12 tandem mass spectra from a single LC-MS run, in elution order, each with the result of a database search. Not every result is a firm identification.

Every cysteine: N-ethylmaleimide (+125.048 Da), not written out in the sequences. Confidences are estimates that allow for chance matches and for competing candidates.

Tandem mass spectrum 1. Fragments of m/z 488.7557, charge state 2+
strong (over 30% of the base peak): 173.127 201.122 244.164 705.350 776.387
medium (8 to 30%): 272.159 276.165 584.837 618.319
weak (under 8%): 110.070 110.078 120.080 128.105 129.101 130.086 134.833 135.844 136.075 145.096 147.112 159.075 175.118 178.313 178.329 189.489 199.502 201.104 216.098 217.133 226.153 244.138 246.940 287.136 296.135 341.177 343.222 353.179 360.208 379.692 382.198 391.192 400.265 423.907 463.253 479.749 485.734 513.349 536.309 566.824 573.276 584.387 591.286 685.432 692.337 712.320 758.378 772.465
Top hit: SLASQVDTR 99%
Modified residues: none
Elemental formula: C39H69N13O16
Theoretical neutral mass: 975.4985 Da
Precursor error: -1.7 ppm
Order not fixed by the main ion series: S1-L2, Q5-V6
Labelled peaks: 159.08 is int. AS | 173.13 is a(2) | 175.12 is y(1) | 201.12 is b(2) | 216.10 is int. SQ | 244.16 is a(3) | 272.16 is b(3) | 276.17 is y(2) | 287.14 is int. ASQ | 341.18 is b(4)-H2O | 353.18 is y(6)^2 | 379.69 is y(7)-H2O^2 | 391.19 is y(3) | 479.75 is precursor-H2O^2 | 618.32 is y(5) | 705.35 is y(6) | 758.38 is y(7)-H2O | 776.39 is y(7)

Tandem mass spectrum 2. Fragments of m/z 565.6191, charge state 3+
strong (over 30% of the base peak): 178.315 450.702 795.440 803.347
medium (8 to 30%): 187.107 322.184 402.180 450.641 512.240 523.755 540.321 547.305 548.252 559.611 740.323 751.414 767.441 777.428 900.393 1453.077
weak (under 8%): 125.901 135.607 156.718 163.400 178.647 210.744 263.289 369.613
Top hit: QRGVVPGTPPDGEETR 60%; or other 40%
Labelled peaks: 402.18 is y(7)^2 | 450.70 is y(8)^2 | 540.32 is b(5) | 559.61 is precursor-H2O^3 | 767.44 is a(8) | 777.43 is b(8)-H2O | 795.44 is b(8) | 803.35 is y(7) | 900.39 is y(8)

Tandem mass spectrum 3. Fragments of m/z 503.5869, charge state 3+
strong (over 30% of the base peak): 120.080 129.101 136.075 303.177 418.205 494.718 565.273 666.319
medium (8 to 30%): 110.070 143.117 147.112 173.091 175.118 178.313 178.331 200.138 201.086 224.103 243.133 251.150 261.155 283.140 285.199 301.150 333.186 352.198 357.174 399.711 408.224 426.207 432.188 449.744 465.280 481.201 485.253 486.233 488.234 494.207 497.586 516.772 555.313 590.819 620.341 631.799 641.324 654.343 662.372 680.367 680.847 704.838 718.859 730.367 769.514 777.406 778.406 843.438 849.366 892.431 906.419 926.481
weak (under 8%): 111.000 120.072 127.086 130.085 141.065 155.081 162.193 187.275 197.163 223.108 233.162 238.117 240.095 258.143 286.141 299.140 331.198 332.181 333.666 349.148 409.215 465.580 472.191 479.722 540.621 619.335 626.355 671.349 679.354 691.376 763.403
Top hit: LTHLTNYTFDGAR 99%
Modified residues: none
Elemental formula: C67H101N19O21
Theoretical neutral mass: 1507.7419 Da
Precursor error: -2.0 ppm
Order not fixed by the main ion series: L1-H3, T5-N6, G11-A12
Labelled peaks: 110.07 is immonium H | 120.08 is immonium F | 136.08 is immonium Y | 175.12 is y(1) | 251.15 is int. HL | 283.14 is y(5)^2 | 303.18 is y(3) | 332.18 is b(6)-NH3^2 | 333.67 is y(6)^2 | 352.20 is b(3) | 418.21 is y(4) | 465.28 is b(4) | 497.59 is precursor-H2O^3 | 565.27 is y(5) | 666.32 is y(6) | 680.37 is b(6) | 843.44 is b(7) | 926.48 is b(8)-H2O

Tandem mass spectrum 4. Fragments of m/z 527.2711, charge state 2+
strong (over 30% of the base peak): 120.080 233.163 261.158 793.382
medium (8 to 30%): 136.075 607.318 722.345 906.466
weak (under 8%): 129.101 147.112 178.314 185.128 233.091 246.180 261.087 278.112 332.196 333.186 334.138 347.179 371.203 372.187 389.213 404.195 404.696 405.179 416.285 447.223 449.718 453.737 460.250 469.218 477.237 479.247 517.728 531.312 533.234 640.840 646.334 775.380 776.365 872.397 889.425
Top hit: FLADFAQNK 99%
Modified residues: none
Elemental formula: C49H72N12O14
Theoretical neutral mass: 1052.5291 Da
Precursor error: -1.4 ppm
Protein: BY PROTMAP: gi|647401808|emb|CDR48163.1| RHTO0S16e02608g1_1 [Rhodosporidium toruloides] (FGENESH: predicted gene_2.224, A0A0K3C686)
Location: 232-240
Order not fixed by the main ion series: none
Labelled peaks: 120.08 is immonium F | 129.10 is y(1)-H2O | 147.11 is y(1) | 185.13 is int. LA | 233.16 is a(2) | 261.16 is b(2) | 332.20 is b(3) | 334.14 is int. ADF | 371.20 is y(3)-H2O | 372.19 is y(3)-NH3 | 389.21 is y(3) | 405.18 is int. ADFA | 447.22 is b(4) | 453.74 is y(8)^2 | 460.25 is y(4) | 607.32 is y(5) | 722.35 is y(6) | 775.38 is b(7)-H2O | 776.37 is b(7)-NH3 | 793.38 is b(7) | 889.43 is b(8)-H2O | 906.47 is y(8)

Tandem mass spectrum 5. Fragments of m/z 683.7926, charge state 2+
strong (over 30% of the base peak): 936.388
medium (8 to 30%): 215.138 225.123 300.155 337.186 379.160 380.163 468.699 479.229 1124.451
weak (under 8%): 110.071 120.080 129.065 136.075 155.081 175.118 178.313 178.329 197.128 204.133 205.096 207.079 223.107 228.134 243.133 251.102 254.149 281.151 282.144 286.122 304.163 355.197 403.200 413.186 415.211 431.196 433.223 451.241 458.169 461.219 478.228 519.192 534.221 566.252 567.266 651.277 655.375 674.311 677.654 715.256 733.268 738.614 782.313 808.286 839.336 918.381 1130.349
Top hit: ELGMPGMGDGSMGK 99%
Modified residues: none
Elemental formula: C54H91N15O20S3
Theoretical neutral mass: 1365.5727 Da
Precursor error: -1.5 ppm
Order not fixed by the main ion series: E1-L2, G8-D9, G10-M12, G13-K14
Labelled peaks: 155.08 is int. PG | 204.13 is y(2) | 215.14 is a(2) | 225.12 is b(2)-H2O | 243.13 is b(2) | 282.14 is b(3)-H2O | 286.12 is int. GMP | 300.16 is b(3) | 403.20 is a(4) | 413.19 is b(4)-H2O | 431.20 is b(4) | 458.17 is int. PGMGD | 461.22 is y(5)-H2O | 468.70 is y(10)^2 | 479.23 is y(5) | 534.22 is y(11)^2 | 567.27 is b(6)-H2O | 651.28 is y(7) | 782.31 is y(8) | 839.34 is y(9) | 918.38 is y(10)-H2O | 936.39 is y(10) | 1124.45 is y(12)

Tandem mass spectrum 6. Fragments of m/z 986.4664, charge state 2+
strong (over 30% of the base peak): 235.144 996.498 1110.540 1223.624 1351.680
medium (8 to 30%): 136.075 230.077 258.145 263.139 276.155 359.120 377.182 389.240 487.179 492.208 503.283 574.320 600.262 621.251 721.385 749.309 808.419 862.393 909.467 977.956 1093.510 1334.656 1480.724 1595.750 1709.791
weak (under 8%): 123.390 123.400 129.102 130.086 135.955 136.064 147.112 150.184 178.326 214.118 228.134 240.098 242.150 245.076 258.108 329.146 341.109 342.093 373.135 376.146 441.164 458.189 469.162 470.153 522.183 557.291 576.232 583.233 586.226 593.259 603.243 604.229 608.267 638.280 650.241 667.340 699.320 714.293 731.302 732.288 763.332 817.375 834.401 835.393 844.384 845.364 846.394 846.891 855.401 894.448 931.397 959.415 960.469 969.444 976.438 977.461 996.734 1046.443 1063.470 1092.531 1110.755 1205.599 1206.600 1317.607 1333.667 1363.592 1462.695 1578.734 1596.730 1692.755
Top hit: YVNDEQLNSTSFANLEK 99%
Modified residues: none
Elemental formula: C85H130N22O32
Theoretical neutral mass: 1970.9222 Da
Precursor error: -2.0 ppm
Order not fixed by the main ion series: Y1-V2
Labelled peaks: 129.10 is y(1)-H2O | 130.09 is y(1)-NH3 | 136.08 is immonium Y | 147.11 is y(1) | 214.12 is int. VN | 228.13 is int. LN | 230.08 is int. ND | 235.14 is a(2) | 240.10 is int. EQ-H2O | 242.15 is int. QL | 245.08 is int. DE | 258.11 is int. EQ | 258.15 is y(2)-H2O | 263.14 is b(2) | 276.16 is y(2) | 329.15 is int. VND | 341.11 is int. NDE-H2O | 359.12 is int. NDE | 373.14 is int. DEQ | 377.18 is b(3) | 389.24 is y(3) | 458.19 is int. VNDE | 487.18 is int. NDEQ | 492.21 is b(4) | 503.28 is y(4) | 557.29 is y(5)-NH3 | 574.32 is y(5) | 593.26 is a(5) | 603.24 is b(5)-H2O | 604.23 is b(5)-NH3 | 621.25 is b(5) | 667.34 is y(12)-H2O^2 | 721.39 is y(6) | 731.30 is b(6)-H2O | 732.29 is b(6)-NH3 | 749.31 is b(6) | 808.42 is y(7) | 834.40 is a(7) | 844.38 is b(7)-H2O | 845.36 is b(7)-NH3 | 846.39 is y(15)-H2O^2 | 846.89 is y(15)-NH3^2 | 855.40 is y(15)^2 | 862.39 is b(7) | 909.47 is y(8) | 959.42 is b(8)-NH3 | 976.44 is b(8) | 977.46 is precursor-H2O^2 | 977.96 is precursor-NH3^2 | 996.50 is y(9) | 1046.44 is b(9)-NH3 | 1063.47 is b(9) | 1092.53 is y(10)-H2O | 1093.51 is y(10)-NH3 | 1110.54 is y(10) | 1206.60 is y(11)-NH3 | 1223.62 is y(11) | 1333.67 is y(12)-H2O | 1334.66 is y(12)-NH3 | 1351.68 is y(12) | 1480.72 is y(13) | 1578.73 is y(14)-NH3 | 1595.75 is y(14) | 1692.76 is y(15)-NH3 | 1709.79 is y(15)

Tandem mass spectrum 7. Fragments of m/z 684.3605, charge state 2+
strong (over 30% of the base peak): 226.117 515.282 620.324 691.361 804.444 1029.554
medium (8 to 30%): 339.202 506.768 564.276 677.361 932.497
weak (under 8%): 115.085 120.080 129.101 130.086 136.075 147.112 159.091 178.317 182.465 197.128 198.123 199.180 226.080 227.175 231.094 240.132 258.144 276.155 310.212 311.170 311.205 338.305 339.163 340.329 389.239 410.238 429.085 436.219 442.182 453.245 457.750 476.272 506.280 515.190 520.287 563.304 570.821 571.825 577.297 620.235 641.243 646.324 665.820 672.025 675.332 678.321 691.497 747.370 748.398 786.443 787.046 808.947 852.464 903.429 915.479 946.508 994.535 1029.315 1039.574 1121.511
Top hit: [-17.0265]-QNLPQLAGSSIEK 99%
Modified residues: cyclisation to pyroglutamate on the N-terminus
Elemental formula: C59H98N16O21
Theoretical neutral mass: 1366.7092 Da
Precursor error: -2.0 ppm
Order not fixed by the main ion series: Q1-N2
Labelled peaks: 129.10 is y(1)-H2O | 130.09 is y(1)-NH3 | 147.11 is y(1) | 198.12 is int. PQ-CO | 226.08 is b(2) | 226.12 is int. PQ | 258.14 is y(2)-H2O | 276.16 is y(2) | 311.17 is a(3) | 339.16 is b(3) | 339.20 is int. LPQ | 389.24 is y(3) | 410.24 is int. PQLA | 436.22 is b(4) | 453.25 is int. NLPQ | 457.75 is y(9)-H2O^2 | 476.27 is y(4) | 506.28 is y(10)-H2O^2 | 506.77 is y(10)-NH3^2 | 515.28 is y(10)^2 | 563.30 is y(5) | 564.28 is b(5) | 571.83 is y(11)^2 | 620.32 is y(6) | 677.36 is b(6) | 691.36 is y(7) | 748.40 is b(7) | 786.44 is y(8)-H2O | 804.44 is y(8) | 915.48 is y(9)-NH3 | 932.50 is y(9) | 1029.55 is y(10)

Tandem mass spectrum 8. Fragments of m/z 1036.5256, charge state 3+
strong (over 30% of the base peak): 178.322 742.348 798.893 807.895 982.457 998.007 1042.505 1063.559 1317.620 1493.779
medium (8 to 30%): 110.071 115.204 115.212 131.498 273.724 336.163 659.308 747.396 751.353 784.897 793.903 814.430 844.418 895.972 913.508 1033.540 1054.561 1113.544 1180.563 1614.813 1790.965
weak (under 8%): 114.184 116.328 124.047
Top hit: [+42.0106]-ATRPAQAEDPTHPSIPGLIAPSSGHSPFAR 60%; or other 40%
Labelled peaks: 110.07 is immonium H | 659.31 is b(12)^2 | 742.35 is b(14)-H2O^2 | 747.40 is y(15)^2 | 751.35 is b(14)^2 | 798.89 is b(15)-H2O^2 | 807.90 is b(15)^2 | 895.97 is y(18)^2 | 982.46 is b(9) | 998.01 is b(19)^2 | 1033.54 is b(20)^2 | 1042.51 is y(10) | 1054.56 is y(21)-H2O^2 | 1063.56 is y(21)^2 | 1113.54 is y(11) | 1180.56 is b(11) | 1317.62 is b(12) | 1493.78 is y(15) | 1614.81 is b(15) | 1790.97 is y(18)

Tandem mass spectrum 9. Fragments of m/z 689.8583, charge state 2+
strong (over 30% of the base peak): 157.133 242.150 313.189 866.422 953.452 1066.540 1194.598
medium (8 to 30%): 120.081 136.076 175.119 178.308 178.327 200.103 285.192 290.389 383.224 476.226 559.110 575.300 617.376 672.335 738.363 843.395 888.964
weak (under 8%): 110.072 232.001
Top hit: AIGALSQYVWDR 99%
Modified residues: none
Elemental formula: C63H95N17O18
Theoretical neutral mass: 1377.7041 Da
Precursor error: -1.5 ppm
Order not fixed by the main ion series: A1-I2, W10-D11
Labelled peaks: 136.08 is immonium Y | 157.13 is a(2) | 175.12 is y(1) | 242.15 is b(3) | 285.19 is a(4) | 313.19 is b(4) | 476.23 is y(3) | 575.30 is y(4) | 738.36 is y(5) | 866.42 is y(6) | 953.45 is y(7) | 1066.54 is y(8) | 1194.60 is y(10)

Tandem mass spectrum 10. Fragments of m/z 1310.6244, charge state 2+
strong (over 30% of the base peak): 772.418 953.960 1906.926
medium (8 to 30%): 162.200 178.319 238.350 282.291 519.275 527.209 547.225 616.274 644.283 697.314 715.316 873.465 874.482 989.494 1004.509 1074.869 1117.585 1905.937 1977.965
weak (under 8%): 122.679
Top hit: EETAGGVAPGEGADYVIMTPGVGLDSK 90%
Modified residues: none
Elemental formula: C112H178N28O42S
Theoretical neutral mass: 2619.2374 Da
Precursor error: -1.2 ppm
Order not fixed by the main ion series: E1-V7, P9-V16, P20-V22, G23-K27
Labelled peaks: 519.28 is y(5) | 527.21 is b(6)-H2O | 644.28 is b(7) | 697.31 is b(8)-H2O | 715.32 is b(8) | 772.42 is y(8) | 873.47 is y(9) | 1004.51 is y(10) | 1117.59 is y(11) | 1905.94 is y(19)

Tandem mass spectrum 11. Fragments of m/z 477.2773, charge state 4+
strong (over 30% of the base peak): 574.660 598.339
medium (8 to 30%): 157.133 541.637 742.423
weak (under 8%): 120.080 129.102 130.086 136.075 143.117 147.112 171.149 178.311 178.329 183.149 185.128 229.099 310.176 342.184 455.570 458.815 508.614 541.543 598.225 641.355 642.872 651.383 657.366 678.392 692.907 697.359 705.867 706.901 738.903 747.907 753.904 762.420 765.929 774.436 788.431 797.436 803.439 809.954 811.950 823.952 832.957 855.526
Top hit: LAVVIERLARFAEQYK 99%
Modified residues: none
Elemental formula: C88H144N24O23
Theoretical neutral mass: 1905.0836 Da
Precursor error: -1.8 ppm
Order not fixed by the main ion series: I5-E6, R7-Q14
Labelled peaks: 120.08 is immonium F | 129.10 is y(1)-H2O | 130.09 is y(1)-NH3 | 136.08 is immonium Y | 147.11 is y(1) | 157.13 is a(2) | 185.13 is b(2) | 310.18 is y(2) | 508.61 is y(12)^3 | 541.64 is y(13)^3 | 574.66 is y(14)^3 | 598.34 is y(15)^3 | 641.36 is y(10)^2 | 697.36 is y(11)-NH3^2 | 753.90 is y(12)-NH3^2 | 762.42 is y(12)^2 | 803.44 is y(13)-NH3^2 | 811.95 is y(13)^2

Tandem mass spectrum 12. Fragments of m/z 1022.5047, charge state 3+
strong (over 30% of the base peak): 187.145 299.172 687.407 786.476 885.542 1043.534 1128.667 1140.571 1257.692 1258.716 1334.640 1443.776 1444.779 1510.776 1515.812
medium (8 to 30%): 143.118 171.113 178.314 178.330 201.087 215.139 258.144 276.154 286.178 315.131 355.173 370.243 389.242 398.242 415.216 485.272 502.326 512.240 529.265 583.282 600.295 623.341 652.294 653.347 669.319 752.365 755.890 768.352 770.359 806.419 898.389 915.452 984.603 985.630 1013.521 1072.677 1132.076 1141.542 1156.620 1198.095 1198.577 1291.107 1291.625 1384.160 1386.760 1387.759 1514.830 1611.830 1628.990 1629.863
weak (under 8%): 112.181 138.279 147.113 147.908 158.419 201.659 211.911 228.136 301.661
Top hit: VAQVSWDPETNQVTPDAALPHWVFTEK 99%
Modified residues: none
Elemental formula: C140H205N35O43
Theoretical neutral mass: 3064.4931 Da
Precursor error: -0.3 ppm
Order not fixed by the main ion series: V1-A2, P8-V13, P15-A18, P20-W22, V23-T25
Labelled peaks: 143.12 is a(2) | 147.11 is y(1) | 171.11 is b(2) | 258.14 is y(2)-H2O | 276.15 is y(2) | 299.17 is b(3) | 370.24 is a(4) | 398.24 is b(4) | 485.27 is b(5) | 623.34 is y(5) | 653.35 is b(6)-H2O | 669.32 is int. PETNQV | 755.89 is y(13)^2 | 806.42 is y(14)^2 | 1043.53 is y(8) | 1132.08 is y(20)-NH3^2 | 1140.57 is y(20)^2 | 1156.62 is y(9) | 1198.10 is y(21)^2 | 1291.11 is y(22)^2 | 1334.64 is y(23)^2 | 1384.16 is y(24)^2 | 1510.78 is y(13) | 1611.83 is y(14)
Further peaks fit a co-eluting peptide: TIAENAGEEGSVVVGQLLEK, 2+, precursor 1022.03. Ions: 215.14 is b(2) | 286.18 is b(3) | 389.24 is y(3) | 415.22 is b(4) | 502.33 is y(4) | 529.27 is b(5) | 687.41 is y(6) | 786.48 is y(7) | 885.54 is y(8) | 1128.67 is y(11) | 1386.76 is y(13) | 1443.78 is y(14)

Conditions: Species in the dataset: Yarrowia lipolytica and Rhodotorula toruloides. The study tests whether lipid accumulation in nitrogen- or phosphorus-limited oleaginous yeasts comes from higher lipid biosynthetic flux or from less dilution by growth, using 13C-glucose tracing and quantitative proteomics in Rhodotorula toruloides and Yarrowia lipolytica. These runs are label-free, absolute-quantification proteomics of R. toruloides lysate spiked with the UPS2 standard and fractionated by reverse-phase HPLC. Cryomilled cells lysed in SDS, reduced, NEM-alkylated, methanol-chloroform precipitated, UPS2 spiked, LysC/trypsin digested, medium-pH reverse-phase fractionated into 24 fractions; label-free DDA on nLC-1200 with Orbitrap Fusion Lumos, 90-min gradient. Conditions of this sample: strain: IFO0880; material: cells; method: label-free data-dependent acquisition, Orbitrap Fusion Lumos. The enzyme used for digestion was trypsin. MS2 fragmentation method: HCD.